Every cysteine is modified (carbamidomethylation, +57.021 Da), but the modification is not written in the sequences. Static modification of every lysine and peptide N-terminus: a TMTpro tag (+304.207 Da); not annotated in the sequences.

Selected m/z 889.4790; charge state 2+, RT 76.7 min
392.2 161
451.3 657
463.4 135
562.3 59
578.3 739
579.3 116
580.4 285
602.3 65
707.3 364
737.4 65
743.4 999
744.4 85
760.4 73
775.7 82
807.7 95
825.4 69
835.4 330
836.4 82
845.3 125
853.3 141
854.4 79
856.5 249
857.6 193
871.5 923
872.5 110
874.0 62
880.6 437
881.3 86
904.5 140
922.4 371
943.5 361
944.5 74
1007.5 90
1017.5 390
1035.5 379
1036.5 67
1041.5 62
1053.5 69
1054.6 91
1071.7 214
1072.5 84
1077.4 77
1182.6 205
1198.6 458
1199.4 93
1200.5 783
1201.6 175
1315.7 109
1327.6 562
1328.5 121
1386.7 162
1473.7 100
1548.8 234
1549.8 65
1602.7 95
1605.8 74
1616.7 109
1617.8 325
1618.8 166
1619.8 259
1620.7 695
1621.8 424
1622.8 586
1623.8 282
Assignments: 392.2: b1, 451.3: y1, 463.4: y5-H2O++ or b2, 562.3: y2-H2O, 578.3: b3, 579.3: b3 M+1, 580.4: y2, 707.3: b4, 743.4: y3, 744.4: y3 M+1, 835.4: b5, 836.4: b5 M+1, 856.5: y4, 880.6: precursor-H2O++, 904.5: b6-H2O, 922.4: b6, 943.5: y5, 944.5: y5 M+1, 1007.5: a7, 1017.5: b7-H2O, 1035.5: b7, 1036.5: b7 M+1, 1053.5: y6-H2O, 1054.6: y6-NH3, 1071.7: y6, 1072.5: y6 M+1, 1182.6: y7-H2O, 1198.6: b8, 1199.4: b8 M+1, 1200.5: y7, 1201.6: y7 M+1, 1315.7: y8, 1327.6: b9, 1328.5: b9 M+1, 1386.7: y9
Match: SADEQSIYEK
Posterior probability: 0.99
Modifications: only the fixed ones | Elemental formula: C65[13C]14H126N14[15N]4O27 | Monoisotopic mass: 1776.9391 Da | Intensity explained: 63% | Bonds covered: 9 of 9 | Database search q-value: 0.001 | Neutral mass: 1776.943 Da

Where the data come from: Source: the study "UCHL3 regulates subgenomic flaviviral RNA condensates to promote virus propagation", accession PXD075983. The sample was prepared from Homo sapiens. Recorded for this sample: strain: HEK293; material: streptavidin pulldown of cell lysate; extract: biotinylated proteins (BASU proximity labelling, streptavidin enrichment); mixed conditions: ZIKV sfRNA-BoxB or control RNA motif, Zika virus or mock infection. Protein cleavage by trypsin. Spectra were recorded on Q Exactive HF using CID fragmentation. The fragment scans are low resolution (about ±0.5 m/z).